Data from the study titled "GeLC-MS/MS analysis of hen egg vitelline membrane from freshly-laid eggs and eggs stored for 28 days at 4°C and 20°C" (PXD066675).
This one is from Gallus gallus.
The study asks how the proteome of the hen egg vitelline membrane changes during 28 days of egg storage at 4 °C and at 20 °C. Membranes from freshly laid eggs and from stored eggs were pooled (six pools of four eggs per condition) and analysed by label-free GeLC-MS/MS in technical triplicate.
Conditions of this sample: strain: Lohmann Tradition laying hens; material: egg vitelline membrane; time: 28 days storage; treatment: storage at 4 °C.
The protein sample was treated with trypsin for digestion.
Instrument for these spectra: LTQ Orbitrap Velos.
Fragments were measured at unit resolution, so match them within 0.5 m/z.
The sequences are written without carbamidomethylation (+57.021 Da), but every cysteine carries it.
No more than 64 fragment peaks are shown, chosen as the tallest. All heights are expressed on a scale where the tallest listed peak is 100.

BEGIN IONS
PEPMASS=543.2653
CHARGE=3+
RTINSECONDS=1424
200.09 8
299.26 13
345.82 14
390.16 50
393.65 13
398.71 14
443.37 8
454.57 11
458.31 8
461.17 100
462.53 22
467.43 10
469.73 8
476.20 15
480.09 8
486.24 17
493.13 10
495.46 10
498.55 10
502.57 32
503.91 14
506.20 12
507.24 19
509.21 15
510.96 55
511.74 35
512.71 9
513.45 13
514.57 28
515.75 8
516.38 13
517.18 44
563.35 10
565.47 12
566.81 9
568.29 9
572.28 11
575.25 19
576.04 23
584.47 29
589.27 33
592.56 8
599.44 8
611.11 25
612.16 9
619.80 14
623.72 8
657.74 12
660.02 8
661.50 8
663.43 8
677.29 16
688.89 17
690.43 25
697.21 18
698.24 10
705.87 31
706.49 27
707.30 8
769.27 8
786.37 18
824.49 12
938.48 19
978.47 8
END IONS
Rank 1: AKFESNFNTQATNR
Estimated probability: 99%
Modified residues: none | Formula: C69H106N22O24 | Calculated mass: 1626.7750 Da | Error: -0.6 ppm | Matched intensity: 37% | Backbone bonds with an ion: 8 of 13 | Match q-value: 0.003 | Order not fixed by the main ion series: A1-K2, F3-S5, T12-R14
Explained peaks: 200.09 = b2, 345.82 = y6++, 390.16 = y3, 461.17 = y4, 469.73 = b8++, 476.20 = b4 or y8++, 563.35 = b5, 572.28 = y5-NH3, 575.25 = b10-H2O++, 584.47 = b10++, 589.27 = y5, 619.80 = b11++, 661.50 = b12-H2O++, 677.29 = b6, 690.43 = y6, 705.87 = y12-H2O++, 824.49 = b7, 938.48 = b8